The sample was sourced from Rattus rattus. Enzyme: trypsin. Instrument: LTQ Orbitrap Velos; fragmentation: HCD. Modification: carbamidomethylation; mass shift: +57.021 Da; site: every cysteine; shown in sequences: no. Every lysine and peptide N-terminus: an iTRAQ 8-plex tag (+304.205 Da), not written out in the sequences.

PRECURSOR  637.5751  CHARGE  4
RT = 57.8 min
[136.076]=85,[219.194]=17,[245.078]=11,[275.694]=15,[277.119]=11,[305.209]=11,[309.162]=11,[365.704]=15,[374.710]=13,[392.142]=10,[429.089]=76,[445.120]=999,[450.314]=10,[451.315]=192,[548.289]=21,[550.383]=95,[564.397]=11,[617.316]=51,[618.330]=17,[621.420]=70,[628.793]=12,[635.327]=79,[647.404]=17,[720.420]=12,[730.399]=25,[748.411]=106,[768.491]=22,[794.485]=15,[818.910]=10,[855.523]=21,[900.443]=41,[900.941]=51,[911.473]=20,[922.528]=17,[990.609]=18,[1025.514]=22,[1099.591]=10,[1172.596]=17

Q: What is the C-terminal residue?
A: Lysine (K)

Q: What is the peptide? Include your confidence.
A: GGESIYGGFFEDESFAVK
Estimated confidence: 99%

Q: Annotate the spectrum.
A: y1 = 451.315; b5 = 748.411; y2 = 550.383; Y immonium = 136.076; b4 = 635.327; y3 = 621.420; y13^2+i = 900.941; b4-H2O = 617.316; y13^2 = 900.443; b5-H2O = 730.399; y4 = 768.491; b8 = 1025.514; y5 = 855.523; b3 = 548.289; b6 = 911.473; b4-H2O+i = 618.330; b9 = 1172.596; y2^2 = 275.694; a5 = 720.420; cleaved tag = 305.209; y12^2 = 818.910; FED internal = 392.142; y7 = 1099.591

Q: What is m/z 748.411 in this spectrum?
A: The signal at m/z 748.411 is annotated b5: the first 5 residues (GGESI), charge 1+.

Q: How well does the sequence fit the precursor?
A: m/z calculated: 637.5770. Resulting error: -3.0 ppm.